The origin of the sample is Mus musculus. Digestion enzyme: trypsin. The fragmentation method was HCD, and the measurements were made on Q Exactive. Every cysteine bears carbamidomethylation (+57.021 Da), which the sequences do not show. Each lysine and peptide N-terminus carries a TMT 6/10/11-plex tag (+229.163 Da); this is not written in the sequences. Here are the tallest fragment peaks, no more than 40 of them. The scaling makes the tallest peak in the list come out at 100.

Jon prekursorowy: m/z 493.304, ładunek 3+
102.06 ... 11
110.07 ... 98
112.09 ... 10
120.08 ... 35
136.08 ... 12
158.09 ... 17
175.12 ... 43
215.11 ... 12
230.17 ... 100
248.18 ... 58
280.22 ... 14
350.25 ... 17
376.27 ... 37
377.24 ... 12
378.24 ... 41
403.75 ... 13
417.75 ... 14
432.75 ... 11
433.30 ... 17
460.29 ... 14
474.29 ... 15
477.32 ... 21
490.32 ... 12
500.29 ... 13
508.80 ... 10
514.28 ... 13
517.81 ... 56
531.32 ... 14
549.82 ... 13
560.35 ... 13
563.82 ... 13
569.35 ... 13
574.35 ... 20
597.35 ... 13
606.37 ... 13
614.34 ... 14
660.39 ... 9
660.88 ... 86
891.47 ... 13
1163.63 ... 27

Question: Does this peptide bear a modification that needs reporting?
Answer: No.

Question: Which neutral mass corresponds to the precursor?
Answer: 1476.890 Da; that is (m/z − 1.00728) times 3.

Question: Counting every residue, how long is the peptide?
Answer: Residue count: 9.

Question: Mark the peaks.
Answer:
175.12 y1+ +R
531.32 y5+
891.47 y8+ +CSL
417.75 b3++ +KCS
474.29 b4++ +L
517.81 b5++ +S
574.35 b6++ +L
158.09 y1-NH3+
215.11 y2-NH3+
508.80 b5-H2O++
112.09 imm R-NH3
230.17 tag ion

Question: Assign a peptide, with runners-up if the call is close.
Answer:
* KCSLSLVGR | high, 99%

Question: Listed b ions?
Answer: b3, b4, b5 and b6.

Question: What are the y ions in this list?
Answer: y1, y5 and y8.